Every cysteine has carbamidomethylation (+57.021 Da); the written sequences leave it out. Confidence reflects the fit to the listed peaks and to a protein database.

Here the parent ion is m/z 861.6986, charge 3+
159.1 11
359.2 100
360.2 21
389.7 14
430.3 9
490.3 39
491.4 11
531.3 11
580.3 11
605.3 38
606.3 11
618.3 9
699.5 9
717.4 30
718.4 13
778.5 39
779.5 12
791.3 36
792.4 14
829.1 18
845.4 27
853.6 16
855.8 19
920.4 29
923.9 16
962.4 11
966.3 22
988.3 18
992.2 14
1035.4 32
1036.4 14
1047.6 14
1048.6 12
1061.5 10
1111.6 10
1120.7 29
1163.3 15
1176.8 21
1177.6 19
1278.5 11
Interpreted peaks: W immonium (159.1) | y3 (359.2) | y3 M+1 (360.2) | b4 (430.3) | y4 (490.3) | y4 M+1 (491.4) | b5 or b10(2+) (531.3) | y5 (605.3) | y5 M+1 (606.3) | b6 (618.3) | b7 (717.4) | b7 M+1 (718.4) | y6 (791.3) | y6 M+1 (792.4) | b8 (845.4) | parent-H2O(3+) (855.8) | y7 (920.4) | y8 (1035.4) | y8 M+1 (1036.4) | b18(2+) (1047.6) | b10 (1061.5) | y10 (1278.5)
Best hit: KSVDTSVQTDDEDQDEWDMPSR - very strong
Modified residues: none | Precursor mass error: +1.0 ppm | Bonds covered: 12 of 21 | Protein match: Protein piccolo (Pclo, Q9QYX7) | Position in protein: 3395-3416 | Protein's organism: Mus musculus | Neutral mass: 2582.074 Da | Order taken from the database: K1-D4, T5-S6, T9-D10, D11-E12, D13-Q14, P20-R22

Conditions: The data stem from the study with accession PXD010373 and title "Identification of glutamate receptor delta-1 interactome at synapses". Source species: Mus musculus. Recorded for this sample: strain: Swiss; material: brain synaptic membrane fraction; time: postnatal day 15; extract: immunoprecipitation, on-bead tryptic digest. The proteins had been digested by trypsin. The peptide ions were fragmented by HCD; the mass spectrometer was Orbitrap Fusion Lumos. Fragment masses are of low resolution, good to about 0.5 m/z.